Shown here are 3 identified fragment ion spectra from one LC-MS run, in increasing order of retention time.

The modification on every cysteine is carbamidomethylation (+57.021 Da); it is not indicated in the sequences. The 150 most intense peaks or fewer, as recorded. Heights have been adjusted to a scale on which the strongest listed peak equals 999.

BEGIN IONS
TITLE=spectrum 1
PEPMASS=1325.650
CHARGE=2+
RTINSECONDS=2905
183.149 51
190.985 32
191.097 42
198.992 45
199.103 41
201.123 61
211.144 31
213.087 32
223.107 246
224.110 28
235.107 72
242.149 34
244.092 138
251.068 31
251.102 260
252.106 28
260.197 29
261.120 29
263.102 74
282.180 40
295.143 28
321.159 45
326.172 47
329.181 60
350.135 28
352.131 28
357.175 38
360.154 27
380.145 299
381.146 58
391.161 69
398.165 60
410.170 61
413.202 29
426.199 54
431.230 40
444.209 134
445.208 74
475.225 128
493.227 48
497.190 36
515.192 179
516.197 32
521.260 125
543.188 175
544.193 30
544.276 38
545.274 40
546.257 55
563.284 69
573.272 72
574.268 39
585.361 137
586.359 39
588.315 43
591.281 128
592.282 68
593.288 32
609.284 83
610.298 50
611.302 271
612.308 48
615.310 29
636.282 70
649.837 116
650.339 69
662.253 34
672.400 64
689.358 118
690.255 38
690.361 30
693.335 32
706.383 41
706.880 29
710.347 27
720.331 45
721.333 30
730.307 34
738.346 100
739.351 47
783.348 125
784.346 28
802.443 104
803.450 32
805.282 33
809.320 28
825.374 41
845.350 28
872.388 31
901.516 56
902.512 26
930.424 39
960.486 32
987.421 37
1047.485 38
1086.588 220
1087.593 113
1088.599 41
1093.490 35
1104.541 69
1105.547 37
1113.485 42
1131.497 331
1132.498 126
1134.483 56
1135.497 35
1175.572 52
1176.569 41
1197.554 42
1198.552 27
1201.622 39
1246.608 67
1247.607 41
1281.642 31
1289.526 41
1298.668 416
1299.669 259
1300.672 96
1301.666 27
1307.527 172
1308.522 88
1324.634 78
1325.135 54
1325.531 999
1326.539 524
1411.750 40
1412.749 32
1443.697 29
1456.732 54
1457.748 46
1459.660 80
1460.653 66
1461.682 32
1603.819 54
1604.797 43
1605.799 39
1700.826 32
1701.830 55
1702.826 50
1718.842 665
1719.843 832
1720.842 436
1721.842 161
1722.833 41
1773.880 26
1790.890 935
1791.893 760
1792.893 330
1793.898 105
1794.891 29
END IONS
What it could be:
* AAASSSPERSYELPDGQVITIGNER isolated at M+3: probable, 90%
Modifications: none
Precursor neutral mass: 2649.285 Da (M+3 peak)
Assignments: 475.225 [y4]; 588.315 [y5]; 689.358 [y6]; 802.443 [y7]; 901.516 [y8]; 1086.588 [y10]; 1201.622 [y11]; 1298.668 [y12]; 649.837 [y12(2+)]; 1411.750 [y13]; 706.383 [y13(2+)]; 1790.890 [y16]; 1281.642 [y12-17]; 1773.880 [y16-17]; 326.172 [internal-LPD]; 380.145 [internal-SYE]; 398.165 [internal-PDGQ]; 493.227 [internal-SYEL]; 381.146 [internal-SYE 13C]; 650.339 [y12(2+) 13C]; 690.361 [y6 13C]; 706.880 [y13(2+) 13C]; 803.450 [y7 13C]; 902.512 [y8 13C]; 1087.593 [y10 13C]; 1088.599 [y10 13C2]; 1299.669 [y12 13C]; 1300.672 [y12 13C2]; 1301.666 [y12 13C3]; 1412.749 [y13 13C]; 1791.893 [y16 13C]; 1792.893 [y16 13C2]; 1793.898 [y16 13C3]

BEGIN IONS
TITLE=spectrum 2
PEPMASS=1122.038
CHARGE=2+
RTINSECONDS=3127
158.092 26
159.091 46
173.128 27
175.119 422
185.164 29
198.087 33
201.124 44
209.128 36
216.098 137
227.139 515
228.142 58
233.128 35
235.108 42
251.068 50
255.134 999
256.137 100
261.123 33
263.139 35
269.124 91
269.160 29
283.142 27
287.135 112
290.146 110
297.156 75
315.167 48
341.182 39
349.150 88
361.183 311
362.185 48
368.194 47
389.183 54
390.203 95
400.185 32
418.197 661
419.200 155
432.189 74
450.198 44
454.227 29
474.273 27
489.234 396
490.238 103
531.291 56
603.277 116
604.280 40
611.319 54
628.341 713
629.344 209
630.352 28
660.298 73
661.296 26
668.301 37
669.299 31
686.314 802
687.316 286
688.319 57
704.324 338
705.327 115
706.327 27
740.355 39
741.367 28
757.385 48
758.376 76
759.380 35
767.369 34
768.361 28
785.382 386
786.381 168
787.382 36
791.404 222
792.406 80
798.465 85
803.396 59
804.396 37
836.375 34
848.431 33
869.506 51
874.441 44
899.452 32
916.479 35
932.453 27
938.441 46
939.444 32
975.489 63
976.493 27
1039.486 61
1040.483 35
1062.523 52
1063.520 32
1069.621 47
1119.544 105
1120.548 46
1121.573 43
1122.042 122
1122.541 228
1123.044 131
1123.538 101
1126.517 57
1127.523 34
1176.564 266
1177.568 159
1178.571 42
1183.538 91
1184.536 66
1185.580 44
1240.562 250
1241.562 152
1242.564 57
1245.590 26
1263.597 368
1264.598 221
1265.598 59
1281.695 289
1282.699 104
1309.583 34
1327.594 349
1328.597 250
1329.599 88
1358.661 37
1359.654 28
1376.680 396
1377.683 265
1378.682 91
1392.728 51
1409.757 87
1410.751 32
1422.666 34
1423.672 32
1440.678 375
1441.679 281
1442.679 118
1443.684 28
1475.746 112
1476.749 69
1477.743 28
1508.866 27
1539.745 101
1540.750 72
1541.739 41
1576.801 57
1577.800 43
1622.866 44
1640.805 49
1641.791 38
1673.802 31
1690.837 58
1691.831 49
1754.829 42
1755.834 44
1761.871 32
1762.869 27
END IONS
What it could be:
* [Delta:H(2)C(2)]-DLYANTVLSGGSTM[Oxidation]YPGIADR: probable, 90%
Modifications: an acetaldehyde adduct on the N-terminus and oxidation on M14
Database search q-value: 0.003
Precursor neutral mass: 2242.061 Da
Assignments: 175.119 [y1]; 290.146 [y2]; 361.183 [y3]; 531.291 [y5]; 628.341 [y6]; 791.404 [y7]; 938.441 [y8]; 1039.486 [y9]; 1126.517 [y10]; 1183.538 [y11]; 1240.562 [y12]; 1327.594 [y13]; 1440.678 [y14]; 1539.745 [y15]; 1640.805 [y16]; 1754.829 [y17]; 255.134 [b2]; 418.197 [b3]; 489.234 [b4]; 603.277 [b5]; 704.324 [b6]; 803.396 [b7]; 916.479 [b8]; 158.092 [y1-17]; 611.319 [y6-17]; 874.441 [y8-64]; 975.489 [y9-64]; 1062.523 [y10-64]; 1119.544 [y11-64]; 1176.564 [y12-64]; 1263.597 [y13-64]; 1309.583 [y13-18]; 1376.680 [y14-64]; 1422.666 [y14-18]; 1475.746 [y15-64]; 1576.801 [y16-64]; 1690.837 [y17-64]; 1761.871 [y18-64]; 400.185 [b3-18]; 686.314 [b6-18]; 785.382 [b7-18]; 899.452 [b8-17]; 227.139 [a2]; 390.203 [a3]; 1122.042 [prec(2+)]; 173.128 [internal-TV-28]; 198.087 [internal-NT-18]; 201.124 [internal-TV]; 216.098 [internal-NT]; 233.128 [internal-YP-28]; 235.108 [internal-YA]; 261.123 [internal-YP]; 269.124 [internal-ANT-18]; 287.135 [internal-ANT]; 297.156 [internal-NTV-18]; 315.167 [internal-NTV]; 349.150 [internal-YAN]; 450.198 [internal-YANT]; 454.227 [internal-PGIAD]; 228.142 [a2 13C]; 256.137 [b2 13C]; 362.185 [y3 13C]; 419.200 [b3 13C]; 490.238 [b4 13C]; 604.280 [b5 13C]; 629.344 [y6 13C]; 630.352 [y6 13C2]; 687.316 [b6-18 13C]; 688.319 [b6-18 13C2]; 705.327 [b6 13C]; 706.327 [b6 13C2]; 786.381 [b7-18 13C]; 787.382 [b7-18 13C2]; 792.406 [y7 13C]; 804.396 [b7 13C]; 939.444 [y8 13C]; 976.493 [y9-64 13C]; 1040.483 [y9 13C]; 1063.520 [y10-64 13C]; 1120.548 [y11-64 13C]; 1122.541 [prec(2+) 13C]; 1123.044 [prec(2+) 13C2]; 1123.538 [prec(2+) 13C3]; 1127.523 [y10 13C]; 1177.568 [y12-64 13C]; 1178.571 [y12-64 13C2]; 1184.536 [y11 13C]; 1241.562 [y12 13C]; 1242.564 [y12 13C2]; 1264.598 [y13-64 13C]; 1265.598 [y13-64 13C2]; 1328.597 [y13 13C]; 1329.599 [y13 13C2]; 1377.683 [y14-64 13C]; 1378.682 [y14-64 13C2]; 1423.672 [y14-18 13C]; 1441.679 [y14 13C]; 1442.679 [y14 13C2]; 1443.684 [y14 13C3]; 1476.749 [y15-64 13C]; 1477.743 [y15-64 13C2]; 1540.750 [y15 13C]; 1577.800 [y16-64 13C]; 1691.831 [y17-64 13C]; 1755.834 [y17 13C]; 1762.869 [y18-64 13C]

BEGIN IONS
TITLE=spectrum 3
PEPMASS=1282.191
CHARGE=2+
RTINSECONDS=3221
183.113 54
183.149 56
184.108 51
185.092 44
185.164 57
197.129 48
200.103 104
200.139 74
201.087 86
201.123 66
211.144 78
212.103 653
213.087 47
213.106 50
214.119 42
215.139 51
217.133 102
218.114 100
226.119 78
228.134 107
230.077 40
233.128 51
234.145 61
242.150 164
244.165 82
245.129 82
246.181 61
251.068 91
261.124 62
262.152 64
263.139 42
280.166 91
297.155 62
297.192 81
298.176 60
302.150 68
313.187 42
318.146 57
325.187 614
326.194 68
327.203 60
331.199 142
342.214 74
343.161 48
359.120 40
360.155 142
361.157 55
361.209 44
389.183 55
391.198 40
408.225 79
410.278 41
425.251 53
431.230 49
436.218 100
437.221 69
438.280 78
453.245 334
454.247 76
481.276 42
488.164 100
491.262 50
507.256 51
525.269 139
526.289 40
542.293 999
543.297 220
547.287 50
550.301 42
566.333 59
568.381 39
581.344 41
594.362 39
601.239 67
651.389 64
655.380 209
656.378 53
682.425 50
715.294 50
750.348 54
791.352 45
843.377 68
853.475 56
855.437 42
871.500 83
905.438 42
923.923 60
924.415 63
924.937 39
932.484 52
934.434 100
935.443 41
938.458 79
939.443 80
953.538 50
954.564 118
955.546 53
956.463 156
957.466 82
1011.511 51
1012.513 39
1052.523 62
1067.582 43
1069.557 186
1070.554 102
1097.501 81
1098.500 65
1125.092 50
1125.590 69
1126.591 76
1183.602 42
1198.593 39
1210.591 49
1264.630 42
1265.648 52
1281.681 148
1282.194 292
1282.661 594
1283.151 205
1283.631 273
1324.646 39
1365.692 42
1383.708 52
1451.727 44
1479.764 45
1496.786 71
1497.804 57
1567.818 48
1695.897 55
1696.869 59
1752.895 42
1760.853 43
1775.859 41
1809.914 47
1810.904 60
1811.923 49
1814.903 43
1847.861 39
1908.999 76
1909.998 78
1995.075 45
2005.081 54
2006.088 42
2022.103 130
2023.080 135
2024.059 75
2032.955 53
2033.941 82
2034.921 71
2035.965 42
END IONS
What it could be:
* NDEELNKLLGGVTIAQGGVLPNIQA: secure, 99%
Modifications: none
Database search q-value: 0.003
Precursor neutral mass: 2562.367 Da
Assignments: 218.114 [y2]; 331.199 [y3]; 542.293 [y5]; 655.380 [y6]; 1067.582 [y11]; 230.077 [b2]; 359.120 [b3]; 488.164 [b4]; 601.239 [b5]; 715.294 [b6]; 843.377 [b7]; 956.463 [b8]; 1069.557 [b9]; 1126.591 [b10]; 1183.602 [b11]; 1383.708 [b13]; 1496.786 [b14]; 1567.818 [b15]; 1695.897 [b16]; 1752.895 [b17]; 1809.914 [b18]; 1908.999 [b19]; 2022.103 [b20]; 200.103 [y2-18]; 201.087 [y2-17]; 313.187 [y3-18]; 525.269 [y5-17]; 938.458 [b8-18]; 939.443 [b8-17]; 1052.523 [b9-17]; 1264.630 [b12-18]; 1265.648 [b12-17]; 1365.692 [b13-18]; 1479.764 [b14-17]; 2005.081 [b20-17]; 1282.194 [prec(2+)]; 214.119 [internal-GGV]; 228.134 [internal-LGG]; 325.187 [internal-LPN]; 327.203 [internal-LGGV]; 453.245 [internal-PNIQ]; 454.247 [internal-PNIQ 13C]; 543.297 [y5 13C]; 656.378 [y6 13C]; 957.466 [b8 13C]; 1070.554 [b9 13C]; 1810.904 [b18 13C]; 1811.923 [b18 13C2]; 1909.998 [b19 13C]; 2006.088 [b20-17 13C]

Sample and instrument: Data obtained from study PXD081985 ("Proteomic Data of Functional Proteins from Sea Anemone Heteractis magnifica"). Proteins of the sea anemone Heteractis magnifica tentacle and column were profiled by integrating transcriptome and shotgun proteomics to catalogue venom and functional protein families. This deposit holds tissue proteome runs; the tissues were compared descriptively. Conditions of this sample: organism: Heteractis magnifica; material: tentacle tissue. For digestion, trypsin was used. Instrument used: Q Exactive. Fragmentation used: HCD.